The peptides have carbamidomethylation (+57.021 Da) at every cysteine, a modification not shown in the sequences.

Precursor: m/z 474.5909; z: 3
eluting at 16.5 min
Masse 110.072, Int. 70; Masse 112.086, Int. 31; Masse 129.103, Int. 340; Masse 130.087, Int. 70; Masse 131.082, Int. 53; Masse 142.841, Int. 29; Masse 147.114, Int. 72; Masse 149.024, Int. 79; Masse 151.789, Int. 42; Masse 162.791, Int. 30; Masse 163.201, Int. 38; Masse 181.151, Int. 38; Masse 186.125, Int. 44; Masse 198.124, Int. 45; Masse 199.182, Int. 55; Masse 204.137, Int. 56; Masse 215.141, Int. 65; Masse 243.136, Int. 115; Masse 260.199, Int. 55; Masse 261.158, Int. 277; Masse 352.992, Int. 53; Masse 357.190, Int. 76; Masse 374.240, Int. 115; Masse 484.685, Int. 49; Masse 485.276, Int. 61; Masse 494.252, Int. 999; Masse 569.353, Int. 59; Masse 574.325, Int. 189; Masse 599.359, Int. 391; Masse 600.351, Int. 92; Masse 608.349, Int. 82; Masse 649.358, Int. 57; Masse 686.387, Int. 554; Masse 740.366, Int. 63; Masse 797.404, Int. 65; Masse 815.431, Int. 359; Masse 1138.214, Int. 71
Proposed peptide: RAEHLESPQLGGK
Conf.: 99%
Other contenders: -
Mods: none
Molecular formula: C60H100N20O20
Calculated monoisotopic mass: 1420.7423 Da
Backbone bonds with an ion: 9 of 12
Organism: Homo sapiens
Order taken from the database: R1-E3, P8-Q9
Matched peaks:
Masse 110.072, Int. 70 [imm. H]; Masse 112.086, Int. 31 [imm. R-NH3]; Masse 129.103, Int. 340 [y1-H2O]; Masse 130.087, Int. 70 [y1-NH3]; Masse 131.082, Int. 53 [y3++]; Masse 142.841, Int. 29 [?]; Masse 147.114, Int. 72 [y1]; Masse 149.024, Int. 79 [?]; Masse 151.789, Int. 42 [?]; Masse 162.791, Int. 30 [?]; Masse 163.201, Int. 38 [?]; Masse 181.151, Int. 38 [?]; Masse 186.125, Int. 44 [y2-H2O]; Masse 198.124, Int. 45 [?]; Masse 199.182, Int. 55 [?]; Masse 204.137, Int. 56 [y2]; Masse 215.141, Int. 65 [internal LE-CO]; Masse 243.136, Int. 115 [internal LE]; Masse 260.199, Int. 55 [?]; Masse 261.158, Int. 277 [y3]; Masse 352.992, Int. 53 [?]; Masse 357.190, Int. 76 [b3]; Masse 374.240, Int. 115 [y4]; Masse 484.685, Int. 49 [?]; Masse 485.276, Int. 61 [y5-NH3]; Masse 494.252, Int. 999 [b4]; Masse 569.353, Int. 59 [?]; Masse 574.325, Int. 189 [?]; Masse 599.359, Int. 391 [y6]; Masse 600.351, Int. 92 [?]; Masse 608.349, Int. 82 [?]; Masse 649.358, Int. 57 [?]; Masse 686.387, Int. 554 [y7]; Masse 740.366, Int. 63 [?]; Masse 797.404, Int. 65 [?]; Masse 815.431, Int. 359 [y8]; Masse 1138.214, Int. 71 [?]

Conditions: The material is from Homo sapiens. Fragmentation | HCD.